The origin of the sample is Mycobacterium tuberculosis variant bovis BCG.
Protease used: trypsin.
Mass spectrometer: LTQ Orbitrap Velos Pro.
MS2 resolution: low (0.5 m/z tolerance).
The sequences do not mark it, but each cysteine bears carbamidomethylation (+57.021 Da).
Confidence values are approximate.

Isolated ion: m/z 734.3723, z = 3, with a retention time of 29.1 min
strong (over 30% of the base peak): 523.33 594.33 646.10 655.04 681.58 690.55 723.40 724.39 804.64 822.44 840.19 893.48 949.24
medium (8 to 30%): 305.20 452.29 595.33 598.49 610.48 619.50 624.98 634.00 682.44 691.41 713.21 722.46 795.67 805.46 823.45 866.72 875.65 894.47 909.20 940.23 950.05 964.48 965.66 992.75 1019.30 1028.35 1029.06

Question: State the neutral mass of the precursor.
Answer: 2200.095 Da, found by subtracting 1.00728 from the m/z and multiplying the difference by 3.

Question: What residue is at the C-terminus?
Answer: K, lysine.

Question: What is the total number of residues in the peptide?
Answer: It contains 23 residues.

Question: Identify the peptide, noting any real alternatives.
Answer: LGTLTNATHADAAAAVEAAM[+15.9949]SAK
Confidence in the match: 0.99

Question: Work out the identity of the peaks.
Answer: 305.20 = y(3) | 452.29 = y(4) | 523.33 = y(5) | 594.33 = y(6) | 595.33 = y(6) 13C | 610.48 = b(13)-H2O²⁺ | 619.50 = b(13)²⁺ | 655.04 = b(14)²⁺ | 681.58 = b(15)-H2O²⁺ | 690.55 = b(15)²⁺ | 723.40 = y(7) | 724.39 = y(7) 13C | 795.67 = b(17)-H2O²⁺ | 804.64 = b(17)²⁺ | 822.44 = y(8) | 823.45 = y(8) 13C | 840.19 = b(18)²⁺ | 866.72 = b(19)-H2O²⁺ | 875.65 = b(19)²⁺ | 893.48 = y(9) | 894.47 = y(9) 13C | 909.20 = y(19)²⁺ | 940.23 = b(20)-H2O²⁺ | 949.24 = b(20)²⁺ | 964.48 = y(10) | 992.75 = b(21)²⁺ | 1028.35 = b(22)²⁺

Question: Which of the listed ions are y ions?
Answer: y3, y4, y5, y6, y7, y8, y9, y10 and y19.

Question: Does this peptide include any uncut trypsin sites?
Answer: No, none.

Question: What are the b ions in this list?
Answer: b13, b14, b15, b17, b18, b19, b20, b21 and b22.

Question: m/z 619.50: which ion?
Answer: The ion b(13)²⁺ gives the peak at m/z 619.50; it corresponds to the first 13 residues (LGTLTNATHADAA), charge 2+.